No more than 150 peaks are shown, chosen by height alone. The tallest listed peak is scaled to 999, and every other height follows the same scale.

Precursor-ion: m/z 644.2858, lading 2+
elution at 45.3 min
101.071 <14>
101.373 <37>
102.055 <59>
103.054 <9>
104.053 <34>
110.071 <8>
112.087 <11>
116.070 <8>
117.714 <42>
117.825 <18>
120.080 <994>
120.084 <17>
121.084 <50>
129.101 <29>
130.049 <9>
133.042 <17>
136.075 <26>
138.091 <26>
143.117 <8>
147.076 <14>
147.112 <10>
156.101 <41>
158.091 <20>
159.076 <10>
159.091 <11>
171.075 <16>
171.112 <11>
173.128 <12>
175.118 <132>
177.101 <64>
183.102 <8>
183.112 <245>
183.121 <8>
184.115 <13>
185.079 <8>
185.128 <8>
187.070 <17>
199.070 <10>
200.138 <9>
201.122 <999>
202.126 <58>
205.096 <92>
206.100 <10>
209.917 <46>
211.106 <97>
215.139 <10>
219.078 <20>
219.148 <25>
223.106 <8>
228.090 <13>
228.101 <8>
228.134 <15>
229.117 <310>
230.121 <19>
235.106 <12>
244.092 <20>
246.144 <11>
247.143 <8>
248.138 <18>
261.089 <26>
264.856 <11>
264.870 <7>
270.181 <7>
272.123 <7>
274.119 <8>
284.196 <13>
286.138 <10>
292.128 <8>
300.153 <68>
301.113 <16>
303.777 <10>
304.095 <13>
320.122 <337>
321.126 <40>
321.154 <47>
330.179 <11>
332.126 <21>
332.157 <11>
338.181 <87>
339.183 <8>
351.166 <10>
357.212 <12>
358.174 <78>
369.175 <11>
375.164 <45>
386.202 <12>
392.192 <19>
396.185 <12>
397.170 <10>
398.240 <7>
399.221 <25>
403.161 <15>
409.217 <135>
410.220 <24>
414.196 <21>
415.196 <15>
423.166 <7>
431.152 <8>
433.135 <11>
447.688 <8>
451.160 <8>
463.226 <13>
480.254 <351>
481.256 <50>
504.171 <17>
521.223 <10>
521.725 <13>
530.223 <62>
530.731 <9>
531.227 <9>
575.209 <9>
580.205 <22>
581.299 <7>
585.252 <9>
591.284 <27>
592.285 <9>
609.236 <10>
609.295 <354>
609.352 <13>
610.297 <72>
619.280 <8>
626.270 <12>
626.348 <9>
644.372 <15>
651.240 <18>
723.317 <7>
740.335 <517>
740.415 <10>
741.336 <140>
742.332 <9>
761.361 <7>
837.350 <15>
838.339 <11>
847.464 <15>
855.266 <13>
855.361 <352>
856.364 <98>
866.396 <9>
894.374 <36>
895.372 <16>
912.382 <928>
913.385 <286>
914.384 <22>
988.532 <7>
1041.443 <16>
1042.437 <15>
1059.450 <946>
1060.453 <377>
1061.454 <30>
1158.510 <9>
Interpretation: EVFGDMEAAYR
Confidence: 0.99
Mods: none; Intensity explained: 85%; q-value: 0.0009; Residues whose order the peaks leave open: none
Fragment matches:
201.122	a2
120.080	imm F
1059.450	y9
912.382	y8
740.335	y6
1060.453	y9 13C
609.295	y5
855.361	y7
480.254	y4
320.122	internal FGD
229.117	b2
913.385	y8 13C
741.336	y6 13C
409.217	y3
175.118	y1
856.364	y7 13C
211.106	b2-H2O
205.096	internal FG
338.181	y2
358.174	b3-H2O
610.297	y5 13C
177.101	internal FG-CO
530.223	y9 2+
102.055	a1
202.126	a2 13C
481.256	y4 13C
121.084	imm F 13C
321.154	y2-NH3
321.126	internal FGD 13C
894.374	y8-H2O
104.053	imm M
1061.454	y9 13C2
591.284	y5-H2O
261.089	internal ME
136.075	imm Y
219.148	internal VF-CO
410.220	y3 13C
914.384	y8 13C2
332.126	internal MEA
158.091	y1-NH3
230.121	b2 13C
392.192	y3-NH3
895.372	y8-H2O 13C
1041.443	y9-H2O
403.161	internal MEAA
837.350	y7-H2O
463.226	y4-NH3
304.095	internal GDM
235.106	internal AY
838.339	y7-NH3
433.135	internal GDME
112.087	imm R-NH3
521.223	y9-H2O 2+
206.100	internal FG 13C
592.285	y5-H2O 13C
1158.510	y10
339.183	y2 13C
447.688	y8-H2O 2+
451.160	internal FGDM
247.143	internal VF
272.123	internal EAA

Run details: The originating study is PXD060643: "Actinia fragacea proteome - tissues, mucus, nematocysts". The sample material stems from Actinia fragacea. Experimental condition: extract: SDT buffer protein extract, trypsin digest. Cleaved with trypsin. Fragmentation by HCD; spectra measured on Q Exactive HF.